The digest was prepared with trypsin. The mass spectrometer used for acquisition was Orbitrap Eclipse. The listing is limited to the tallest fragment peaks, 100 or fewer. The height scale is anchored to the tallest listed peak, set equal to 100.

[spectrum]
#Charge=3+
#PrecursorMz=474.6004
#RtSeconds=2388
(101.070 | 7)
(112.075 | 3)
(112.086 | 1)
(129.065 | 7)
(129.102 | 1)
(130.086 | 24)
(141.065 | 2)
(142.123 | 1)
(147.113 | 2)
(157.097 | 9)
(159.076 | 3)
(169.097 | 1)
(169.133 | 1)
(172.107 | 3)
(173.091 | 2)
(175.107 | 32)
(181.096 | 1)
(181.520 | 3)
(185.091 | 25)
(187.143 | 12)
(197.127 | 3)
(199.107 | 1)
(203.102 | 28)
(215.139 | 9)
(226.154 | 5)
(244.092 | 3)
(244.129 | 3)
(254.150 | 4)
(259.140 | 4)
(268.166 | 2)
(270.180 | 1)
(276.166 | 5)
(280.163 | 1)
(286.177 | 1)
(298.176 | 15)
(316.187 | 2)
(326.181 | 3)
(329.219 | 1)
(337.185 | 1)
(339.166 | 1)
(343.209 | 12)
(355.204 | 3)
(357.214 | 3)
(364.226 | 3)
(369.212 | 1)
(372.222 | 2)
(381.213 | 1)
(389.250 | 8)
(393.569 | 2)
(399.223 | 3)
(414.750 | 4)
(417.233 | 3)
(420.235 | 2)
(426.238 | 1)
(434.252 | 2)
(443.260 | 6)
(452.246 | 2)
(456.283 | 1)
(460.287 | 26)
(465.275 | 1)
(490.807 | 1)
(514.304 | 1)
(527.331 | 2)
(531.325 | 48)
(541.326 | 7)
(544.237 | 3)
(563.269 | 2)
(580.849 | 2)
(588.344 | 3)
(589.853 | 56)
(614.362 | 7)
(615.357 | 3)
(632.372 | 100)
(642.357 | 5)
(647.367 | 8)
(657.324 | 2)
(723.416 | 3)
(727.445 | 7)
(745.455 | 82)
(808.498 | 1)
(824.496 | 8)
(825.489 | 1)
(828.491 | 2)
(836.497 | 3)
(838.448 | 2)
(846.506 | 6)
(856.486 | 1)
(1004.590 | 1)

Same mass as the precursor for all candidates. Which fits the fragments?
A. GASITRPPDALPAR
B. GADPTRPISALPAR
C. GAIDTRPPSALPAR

Candidate B, GADPTRPISALPAR.

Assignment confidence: 0.99
Ions assigned: y3+ at 343.209 | y3++ at 172.107 | y5+ at 527.331 | y6+ at 614.362 | y7+ at 727.445 | y7++ at 364.226 | y8+ at 824.496 | y9++ at 490.807 | y10++ at 541.326 | y11++ at 589.853 | y11+++ at 393.569 | y12++ at 647.367 | b2+ at 129.065 | b3+ at 244.092 | y3-NH3+ at 326.181 | y11-H2O++ at 580.849 | b7-H2O++ at 339.166 | a2+ at 101.070 | immonium R-NH3 at 112.086